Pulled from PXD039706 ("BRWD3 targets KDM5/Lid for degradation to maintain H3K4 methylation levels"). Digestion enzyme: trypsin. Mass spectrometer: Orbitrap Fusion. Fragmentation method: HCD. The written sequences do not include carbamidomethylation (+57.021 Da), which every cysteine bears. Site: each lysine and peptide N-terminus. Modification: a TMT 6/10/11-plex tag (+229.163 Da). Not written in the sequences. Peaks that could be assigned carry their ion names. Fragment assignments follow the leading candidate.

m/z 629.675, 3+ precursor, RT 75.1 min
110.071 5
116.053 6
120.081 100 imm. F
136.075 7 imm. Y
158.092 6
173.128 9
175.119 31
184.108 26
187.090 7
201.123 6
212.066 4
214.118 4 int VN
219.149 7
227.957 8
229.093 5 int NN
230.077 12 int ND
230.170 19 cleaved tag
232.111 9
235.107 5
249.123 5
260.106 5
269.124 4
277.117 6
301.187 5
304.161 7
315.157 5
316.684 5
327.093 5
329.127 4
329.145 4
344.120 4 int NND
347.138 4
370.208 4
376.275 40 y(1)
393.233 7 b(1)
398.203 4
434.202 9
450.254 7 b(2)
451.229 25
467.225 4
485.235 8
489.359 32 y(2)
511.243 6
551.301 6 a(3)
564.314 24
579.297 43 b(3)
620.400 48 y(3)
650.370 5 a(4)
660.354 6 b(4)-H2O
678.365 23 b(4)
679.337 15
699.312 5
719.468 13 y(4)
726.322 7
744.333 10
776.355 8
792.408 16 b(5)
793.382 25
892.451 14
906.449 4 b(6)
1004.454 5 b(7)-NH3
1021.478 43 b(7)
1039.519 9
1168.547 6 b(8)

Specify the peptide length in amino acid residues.
Residues: 12.

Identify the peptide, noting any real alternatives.
YGEVNNDFVMIK, probability 99%

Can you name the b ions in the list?
b1, b2, b3, b4, b5, b6, b7 and b8.